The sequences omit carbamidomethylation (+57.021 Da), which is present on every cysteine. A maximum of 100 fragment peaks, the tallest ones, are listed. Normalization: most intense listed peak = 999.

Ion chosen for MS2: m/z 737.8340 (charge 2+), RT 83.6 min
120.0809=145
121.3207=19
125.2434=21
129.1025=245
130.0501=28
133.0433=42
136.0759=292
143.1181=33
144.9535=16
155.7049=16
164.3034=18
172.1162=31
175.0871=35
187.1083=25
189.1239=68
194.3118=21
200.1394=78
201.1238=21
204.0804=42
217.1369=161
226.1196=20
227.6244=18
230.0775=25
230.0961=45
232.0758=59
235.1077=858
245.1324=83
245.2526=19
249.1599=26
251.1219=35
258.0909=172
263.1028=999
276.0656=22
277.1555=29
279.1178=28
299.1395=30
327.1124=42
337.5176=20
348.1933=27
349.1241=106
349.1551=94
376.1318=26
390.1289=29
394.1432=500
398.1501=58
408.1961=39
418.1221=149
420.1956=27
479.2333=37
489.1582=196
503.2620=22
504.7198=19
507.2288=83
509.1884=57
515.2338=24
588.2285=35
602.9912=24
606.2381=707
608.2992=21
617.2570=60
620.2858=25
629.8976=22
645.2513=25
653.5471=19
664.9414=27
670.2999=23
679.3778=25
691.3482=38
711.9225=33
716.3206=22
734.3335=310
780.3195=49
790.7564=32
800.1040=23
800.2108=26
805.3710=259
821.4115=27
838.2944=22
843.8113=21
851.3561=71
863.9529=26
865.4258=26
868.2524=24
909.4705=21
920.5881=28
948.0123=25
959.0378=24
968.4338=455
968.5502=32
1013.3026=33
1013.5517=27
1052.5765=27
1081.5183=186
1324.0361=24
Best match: DFMLYAKPCCAV (prob. 99%)
Molecular formula: C65H99N15O18S3; Theoretical neutral mass: 1473.6455 Da; Matched intensity: 76%; Bonds covered: 9 of 11; Measured neutral mass: 1473.653 Da; Order not fixed by the main ion series: D1-F2, A11-V12
Peaks accounted for: 120.0809 imm(F), 133.0433 imm(C(cam)), 136.0759 imm(Y), 189.1239 y2, 200.1394 internal AK, 204.0804 internal CA-CO, 217.1369 internal ML-CO, 230.0961 internal PC-CO, 232.0758 internal CA, 235.1077 a2, 245.1324 internal ML, 249.1599 internal LY-CO, 251.1219 internal FM-CO, 258.0909 internal PC, 263.1028 b2, 277.1555 internal LY, 279.1178 internal FM, 348.1933 internal LYA, 349.1551 y3, 376.1318 b3-H2O, 394.1432 b3, 408.1961 internal MLY, 418.1221 internal PCC, 479.2333 a4, 489.1582 internal PCCA, 507.2288 b4, 509.1884 y4, 606.2381 y5, 734.3335 y6, 805.3710 y7, 968.4338 y8, 1081.5183 y9

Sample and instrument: Protease used: Asp-N. Spectra were acquired by HCD fragmentation; the instrument was Orbitrap Exploris 480.